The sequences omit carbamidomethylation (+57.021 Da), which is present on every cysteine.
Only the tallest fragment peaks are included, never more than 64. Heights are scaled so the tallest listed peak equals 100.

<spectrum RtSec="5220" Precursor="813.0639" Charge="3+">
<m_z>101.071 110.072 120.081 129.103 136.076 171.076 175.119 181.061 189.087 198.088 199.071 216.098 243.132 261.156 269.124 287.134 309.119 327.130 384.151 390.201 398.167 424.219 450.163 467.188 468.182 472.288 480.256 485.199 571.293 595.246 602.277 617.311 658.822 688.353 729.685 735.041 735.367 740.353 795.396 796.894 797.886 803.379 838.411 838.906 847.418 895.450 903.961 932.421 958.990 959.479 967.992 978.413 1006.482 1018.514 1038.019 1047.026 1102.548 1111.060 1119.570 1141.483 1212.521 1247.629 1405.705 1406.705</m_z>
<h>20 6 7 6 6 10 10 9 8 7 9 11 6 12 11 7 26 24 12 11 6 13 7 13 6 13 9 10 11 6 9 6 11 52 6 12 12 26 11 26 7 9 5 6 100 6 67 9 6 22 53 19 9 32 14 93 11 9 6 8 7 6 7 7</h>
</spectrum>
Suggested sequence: ESQGTQITLYLRDEDAHFASR
Confidence in the match: 0.99
Next best: none in contention
Chemical formula: C104H161N31O37 | Share of listed intensity explained: 73% | Bonds covered: 16 of 20 | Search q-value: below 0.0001 | Protein's organism: Helicobacter cinaedi | Precursor neutral mass: 2436.170 Da | Order not shown by the fragments: E1-S2, R12-D13, F18-S20
Ion assignments: [(101.071, "immonium Q"), (110.072, "immonium H"), (120.081, "immonium F"), (136.076, "immonium Y"), (175.119, "y1"), (189.087, "a2"), (198.088, "int(SQ-H2O)"), (199.071, "b2-H2O"), (216.098, "int(SQ)"), (269.124, "int(QGT-H2O)"), (287.134, "int(QGT)"), (327.130, "b3-H2O"), (384.151, "b4-H2O"), (480.256, "y4"), (485.199, "b5-H2O"), (602.277, "y10^2"), (617.311, "y5"), (658.822, "y11^2"), (688.353, "y6"), (740.353, "y12^2"), (796.894, "y13^2"), (803.379, "y7"), (838.411, "y14-H2O^2"), (838.906, "y14-NH3^2"), (847.418, "y14^2"), (895.450, "y15-NH3^2"), (903.961, "y15^2"), (932.421, "y8"), (958.990, "y16-H2O^2"), (959.479, "y16-NH3^2"), (967.992, "y16^2"), (1018.514, "y17^2"), (1038.019, "y18-H2O^2"), (1047.026, "y18^2"), (1102.548, "y19-NH3^2"), (1111.060, "y19^2")]

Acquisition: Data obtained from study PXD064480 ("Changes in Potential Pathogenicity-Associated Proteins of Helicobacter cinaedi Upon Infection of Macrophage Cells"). Sample source (organism): Helicobacter cinaedi CCUG 18818 = ATCC BAA-847. The sample: strain: ATCC BAA-847. Digestion enzyme: trypsin. Instrument = Q Exactive HF.